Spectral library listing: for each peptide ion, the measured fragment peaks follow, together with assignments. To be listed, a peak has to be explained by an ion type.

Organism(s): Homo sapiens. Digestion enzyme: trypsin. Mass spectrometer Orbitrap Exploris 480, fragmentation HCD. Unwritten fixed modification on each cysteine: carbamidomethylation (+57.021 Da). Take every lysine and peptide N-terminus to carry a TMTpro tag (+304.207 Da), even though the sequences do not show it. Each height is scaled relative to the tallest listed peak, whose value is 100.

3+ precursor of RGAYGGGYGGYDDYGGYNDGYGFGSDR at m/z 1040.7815
112.087 7 = immonium R-NH3;
120.081 8 = immonium F;
136.076 100 = immonium Y;
158.092 6 = y1-NH3;
175.119 56 = y1;
193.097 11 = internal YG-CO;
221.092 9 = internal YG;
273.119 6 = y2-NH3;
278.114 11 = internal YN;
290.146 5 = y2;
393.140 6 = internal YND;
417.173 6 = y4-NH3;
434.199 15 = y4;
462.254 4 = b7^2;
543.787 6 = b8^2;
572.297 9 = b9^2;
572.347 6 = b3-NH3;
581.268 7 = y5;
600.808 17 = b10^2;
621.262 6 = y6-NH3;
638.289 26 = y6;
682.339 4 = b11^2;
735.410 5 = b4-NH3;
739.853 20 = b12^2;
797.366 45 = b13^2;
801.353 10 = y7;
858.374 87 = y8;
906.475 9 = b7-NH3;
907.409 5 = b15^2;
923.502 7 = b7;
935.919 5 = b16^2;
973.401 15 = y9;
1058.571 12 = a8;
1070.419 5 = y10-NH3;
1086.566 5 = b8;
1087.445 17 = y10;
1143.587 4 = b9;
1172.612 5 = a10;
1200.608 9 = b10;
1250.507 6 = y11;
1307.530 10 = y12;
1364.550 21 = y13;
1478.699 5 = b12;
1527.614 15 = y14;
1593.726 11 = b13;
1642.641 7 = y15
Chance of being right: 99%

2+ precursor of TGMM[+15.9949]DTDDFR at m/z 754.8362
112.087 4 = immonium R-NH3;
120.081 9 = immonium F;
158.092 7 = y1-NH3;
175.119 25 = y1;
305.160 8 = y2-NH3;
305.214 7 = whole tag;
322.187 100 = y2;
332.109 2 = internal DTD;
378.266 2 = a1;
406.261 5 = b1;
420.186 2 = y3-NH3;
437.214 17 = y3;
463.283 4 = b2;
552.240 4 = y4;
566.329 3 = a3;
594.323 6 = b3;
653.288 23 = y5;
722.837 14 = precursor-CH4SO^2;
768.316 3 = y6;
792.387 6 = b5-CH4SO;
1008.461 2 = b7-CH4SO;
1039.413 3 = y9-CH4SO;
1123.490 8 = b8-CH4SO
Chance of being right: 95%

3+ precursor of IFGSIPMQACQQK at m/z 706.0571
120.081 21 = immonium F;
200.103 8 = internal QA;
201.106 32 = internal PM-CO;
229.100 29 = internal PM;
232.075 5 = internal AC;
260.106 6 = internal MQ;
289.096 10 = internal CQ;
305.214 27 = whole tag;
357.159 41 = internal PMQ;
390.303 19 = a1;
418.298 56 = b1;
428.196 10 = internal PMQA;
451.320 80 = y1;
561.369 6 = y2-H2O;
562.352 14 = y2-NH3;
565.366 15 = b2;
579.378 36 = y2;
622.388 21 = b3;
681.425 19 = a4;
690.409 16 = y3-NH3;
691.410 38 = b4-H2O;
709.420 100 = b4;
794.509 26 = a5;
804.494 24 = b5-H2O;
822.504 63 = b5;
867.467 16 = y4;
938.506 12 = y5;
1050.606 5 = b7
Chance of being right: 99%

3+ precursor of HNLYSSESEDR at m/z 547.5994
110.071 7 = immonium H;
112.087 3 = immonium R-NH3;
136.076 22 = immonium Y;
147.076 1 = internal SS-CO;
158.092 6 = y1-NH3;
175.071 2 = internal SS;
175.119 33 = y1;
189.087 2 = internal SE-CO;
199.071 3 = internal SE-H2O;
217.082 5 = internal SE;
221.640 42 = b1^2;
273.119 5 = y2-NH3;
278.662 100 = b2^2;
286.103 3 = internal SSE-H2O;
290.146 11 = y2;
304.114 2 = internal SSE;
305.214 7 = whole tag;
332.109 2 = internal SED;
335.204 14 = b3^2;
402.162 2 = y3-NH3;
414.278 10 = a1;
442.273 54 = b1;
489.193 3 = y4-NH3;
506.220 13 = y4;
528.321 4 = a2;
556.316 22 = b2;
617.251 2 = y5-H2O;
635.263 5 = y5;
641.405 2 = a3;
669.401 5 = b3;
704.285 2 = y6-H2O;
722.295 12 = y6;
791.317 3 = y7-H2O;
809.327 37 = y7;
954.379 4 = y8-H2O;
972.390 20 = y8;
1085.476 3 = y9
Chance of being right: 99%

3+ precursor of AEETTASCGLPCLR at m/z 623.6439
158.092 6 = y1-NH3;
159.076 5 = internal AS;
173.092 4 = internal TA;
175.119 25 = y1;
218.059 8 = internal CG;
230.096 6 = internal PC-CO;
248.070 5 = internal SC;
258.091 21 = internal PC;
273.147 9 = y4^2;
288.203 7 = y2;
305.092 9 = internal SCG;
305.215 14 = whole tag;
331.144 4 = internal CGL;
348.256 4 = a1;
371.175 8 = internal LPC;
376.252 30 = b1;
431.207 5 = y3-NH3;
448.234 9 = y3;
477.299 5 = a2;
505.294 54 = b2;
528.260 27 = y4-NH3;
545.287 100 = y4;
606.342 8 = a3;
634.337 50 = b3;
658.371 11 = y5;
707.390 4 = a4;
715.392 53 = y6;
717.373 26 = b4-H2O;
735.384 25 = b4;
818.422 25 = b5-H2O;
836.432 15 = b5;
875.423 25 = y7;
907.469 6 = b6;
962.455 35 = y8;
976.492 4 = b7-H2O;
1033.492 13 = y9;
1134.541 4 = y10
Chance of being right: 99%